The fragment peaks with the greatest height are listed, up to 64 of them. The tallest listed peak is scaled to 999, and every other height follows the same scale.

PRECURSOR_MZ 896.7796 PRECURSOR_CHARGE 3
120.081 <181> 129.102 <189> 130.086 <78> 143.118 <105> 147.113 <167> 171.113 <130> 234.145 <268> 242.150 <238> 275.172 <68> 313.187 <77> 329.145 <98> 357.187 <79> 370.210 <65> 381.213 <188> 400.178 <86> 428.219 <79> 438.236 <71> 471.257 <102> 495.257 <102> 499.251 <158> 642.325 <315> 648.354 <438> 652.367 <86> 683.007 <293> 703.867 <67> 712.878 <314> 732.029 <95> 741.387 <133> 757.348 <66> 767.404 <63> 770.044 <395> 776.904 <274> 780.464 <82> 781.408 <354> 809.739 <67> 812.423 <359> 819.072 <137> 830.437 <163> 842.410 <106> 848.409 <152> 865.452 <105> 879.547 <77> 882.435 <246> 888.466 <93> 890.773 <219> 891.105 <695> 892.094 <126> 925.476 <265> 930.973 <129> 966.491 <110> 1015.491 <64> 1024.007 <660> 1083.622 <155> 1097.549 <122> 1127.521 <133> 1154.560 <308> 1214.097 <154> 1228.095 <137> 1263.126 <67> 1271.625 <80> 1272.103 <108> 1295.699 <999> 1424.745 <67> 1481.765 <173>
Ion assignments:
| m/z | ion |
|---|---|
| 147.11 | y1 |
| 234.15 | y2 |
| 381.21 | y3 |
| 495.26 | y4 |
| 642.33 | y5 |
| 757.35 | y6 |
| 1127.52 | y10 |
| 882.44 | y15^2+ |
| 357.19 | b3 |
| 925.48 | b9 |
| 1424.75 | b13 |
| 712.88 | b13^2+ |
| 781.41 | b14^2+ |
| 865.45 | b16^2+ |
| 930.97 | b17^2+ |
| 966.49 | b18^2+ |
| 1024.01 | b19^2+ |
| 1097.55 | b20^2+ |
| 1154.56 | b21^2+ |
| 1228.10 | b22^2+ |
| 129.10 | y1-H2O |
| 130.09 | y1-NH3 |
| 703.87 | b13-H2O^2+ |
| 1015.49 | b19-NH3^2+ |
| 890.77 | precursor-H2O^3+ |
| 891.11 | precursor-NH3^3+ |
| 120.08 | immonium F |
Top candidate: RAEAPATLDETLRHPAMADFNFSK (99%)
PTMs: none; Mass error: +1.6 ppm; Share of listed intensity explained: 48%; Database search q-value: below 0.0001; From protein: Peptidase M16 domain protein (Amuc_0576, B2UPD6); Position in protein: 706-729; Protein's organism: Akkermansia muciniphila; Neutral mass: 2687.317 Da; Stretches of unproven order: R1-E3, A4-D9, E10-R13, P15-A16
Probable second peptide in the scan: AVAAGEPDGFVKTLYGAK (2+, m/z 897.48): b2 171.11, b3 242.15, y3 275.17, b4 313.19, b5 370.21, y4 438.24, b6 499.25, y6 652.37, y7 780.46, y10 1083.62, y12 1295.70, y14 1481.77

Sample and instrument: Derived from Akkermansia muciniphila ATCC BAA-835. Sample details: strain: MucT (ATCC BAA-835); material: cells; medium: basal medium; treatment: vehicle control; time: 21 h. Digestion enzyme: trypsin. Spectra were acquired by HCD fragmentation; the instrument was Orbitrap Exploris 480.